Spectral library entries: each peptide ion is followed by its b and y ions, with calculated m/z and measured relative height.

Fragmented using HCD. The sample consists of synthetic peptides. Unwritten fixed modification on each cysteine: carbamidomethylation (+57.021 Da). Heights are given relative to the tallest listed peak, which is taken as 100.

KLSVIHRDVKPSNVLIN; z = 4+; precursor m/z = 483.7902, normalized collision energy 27
133.0608 100 y1
242.1863 2 b2
246.1448 8 y2
475.2825 2 b8++
492.2979 3 y9++
524.8167 3 b9++
525.3106 59 b14+++
563.0053 97 b15+++
588.8642 2 b10++
600.7000 15 b16+++
680.9066 2 b12++
737.9281 4 b13++
787.4623 13 b14++
844.0043 40 b15++

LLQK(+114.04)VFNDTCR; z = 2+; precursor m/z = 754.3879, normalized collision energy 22
175.1190 8 y1
227.1754 10 b2
335.1496 6 y2
355.2340 22 b3
436.1973 18 y3
551.2242 18 y4
577.2746 9 y8++
597.3719 33 b4
641.3038 99 y9++
665.2672 36 y5
696.4403 55 b5
697.8459 36 y10++
812.3356 100 y6
843.5087 21 b6
911.4040 69 y7
957.5516 13 b7
1072.5786 17 b8
1153.5419 43 y8
1173.6262 5 b9
1281.6005 14 y9
1333.6569 4 b10

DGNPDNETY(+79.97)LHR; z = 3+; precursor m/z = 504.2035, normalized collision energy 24
173.0557 7 b2
175.1190 2 y1
287.0986 8 b3
312.1779 2 y2
506.7160 5 y7++
564.2295 4 y8++
612.7559 100 y9++
668.2916 3 y4
669.7773 7 y10++
769.3393 4 y5
1012.4248 3 y7

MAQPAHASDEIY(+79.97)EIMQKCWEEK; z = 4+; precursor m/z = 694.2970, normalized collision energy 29
147.1128 10 y1
203.0849 23 b2
276.1554 10 y2
331.1435 14 b3
504.2344 3 y7++
569.7546 11 y8++
591.2773 4 y4
626.2966 8 y9++
690.8179 4 y10++
751.3079 10 y5
759.3182 20 y17+++
762.2972 4 b13++
782.9972 6 y18+++
812.3328 17 y11++
815.3481 100 y19+++
868.8748 7 y12++
879.4029 8 y6
881.7134 27 y21+++
933.3961 3 y13++
990.9096 5 y14++
1007.4615 6 y7
1034.4257 11 y15++
1069.9442 17 y16++
1138.5020 13 y8
1173.9922 5 y18++
1222.5186 12 y19++

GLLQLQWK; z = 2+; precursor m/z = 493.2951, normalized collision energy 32
147.1128 18 y1
171.1128 58 b2
284.1969 19 b3
333.1921 76 y2
351.7003 2 y5++
408.2423 12 y6++
412.2554 6 b4
461.2507 29 y3
525.3395 3 b5
574.3348 100 y4
702.3933 77 y5
815.4774 77 y6

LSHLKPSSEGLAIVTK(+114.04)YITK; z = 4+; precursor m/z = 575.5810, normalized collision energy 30
147.1128 9 y1
201.1234 4 b2
248.1605 14 y2
338.1823 5 b3
361.2445 5 y3
383.7265 2 y5++
425.7427 1 b8++
434.2504 13 y6++
451.2664 5 b4
483.7846 10 y7++
490.2640 2 b9++
511.9594 1 b15+++
518.7747 12 b10++
524.3079 16 y4
574.3209 1 y15+++
575.3168 44 b11++
579.3613 3 b5
610.8353 100 b12++
667.3774 23 b13++
700.4001 1 y18+++
716.9116 5 b14++
729.4108 3 y19+++
763.4461 1 b7
766.4457 17 y5
767.4354 9 b15++
850.4781 1 b8
867.4935 49 y6
966.5618 18 y7
979.5208 1 b9
1036.5422 2 b10
1079.6459 2 y8
1220.6633 8 b12

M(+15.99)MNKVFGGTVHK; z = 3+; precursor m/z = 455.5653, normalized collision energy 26
147.1128 22 y1
271.1583 7 y5++
279.0832 9 b2
284.1717 18 y2
299.6690 15 y6++
310.6484 3 b5++
373.2032 35 y7++
383.2401 6 y3
384.1826 5 b6++
393.1261 7 b3
422.7374 5 y8++
484.2878 6 y4
486.7849 6 y9++
521.2211 24 b4
541.3093 21 y5
543.8063 21 y10++
598.3307 100 y6
609.3266 17 y11++
620.2895 52 b5
745.3992 52 y7
767.3578 5 b6
844.4676 8 y8
982.4485 1 b9
1081.5168 3 b10

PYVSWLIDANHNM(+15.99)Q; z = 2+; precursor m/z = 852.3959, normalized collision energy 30
147.0764 15 y1
261.1234 100 b2
294.1118 4 y2
360.1918 37 b3
408.1548 5 y3
447.2238 21 b4
545.2137 11 y4
633.3031 9 b5
659.2566 10 y5
730.2937 14 y6
746.3872 9 b6
845.3206 24 y7
859.4713 2 b7
958.4047 24 y8
1071.4888 21 y9
1257.5681 10 y10
1344.6001 17 y11
1443.6686 7 y12

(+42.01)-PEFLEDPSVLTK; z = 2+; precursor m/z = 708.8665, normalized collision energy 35
147.1128 9 y1
248.1605 13 y2
269.1132 100 b2
361.2445 23 y3
416.1816 45 b3
460.3130 6 y4
529.2657 8 b4
547.3450 2 y5
644.3978 69 y6
658.3083 1 b5
759.4247 14 y7
888.4673 29 y8
1001.5513 19 y9
1148.6198 9 y10
1277.6624 2 y11